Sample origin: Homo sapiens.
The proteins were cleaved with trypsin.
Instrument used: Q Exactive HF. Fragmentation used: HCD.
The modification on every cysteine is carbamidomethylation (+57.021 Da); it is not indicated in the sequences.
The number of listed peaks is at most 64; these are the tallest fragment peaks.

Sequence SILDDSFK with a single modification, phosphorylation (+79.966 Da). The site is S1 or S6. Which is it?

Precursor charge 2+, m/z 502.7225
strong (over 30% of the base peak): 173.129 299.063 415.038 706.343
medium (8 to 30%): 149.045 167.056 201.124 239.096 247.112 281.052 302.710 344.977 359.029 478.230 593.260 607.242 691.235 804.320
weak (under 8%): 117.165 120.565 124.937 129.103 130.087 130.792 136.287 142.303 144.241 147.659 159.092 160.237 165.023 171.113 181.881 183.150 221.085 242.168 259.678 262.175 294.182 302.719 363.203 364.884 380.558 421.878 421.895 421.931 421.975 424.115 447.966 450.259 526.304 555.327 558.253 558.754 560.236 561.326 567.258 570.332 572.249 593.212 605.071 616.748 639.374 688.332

S6 is the modified position, so the peptide reads SILDDS[Phospho]FK. Evidence: b2 at 201.124, y5 at 691.235 and y6 at 804.320. Fits S6. Does not fit S1.

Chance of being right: 0.99
Fragment annotation:
  129.103 y1-H2O
  130.087 y1-NH3
  173.129 a2
  201.124 b2
  294.182 y2
  363.203 y3-H3PO4
  478.230 y4-H3PO4
  593.260 y5-H3PO4
  691.235 y5
  706.343 y6-H3PO4
  804.320 y6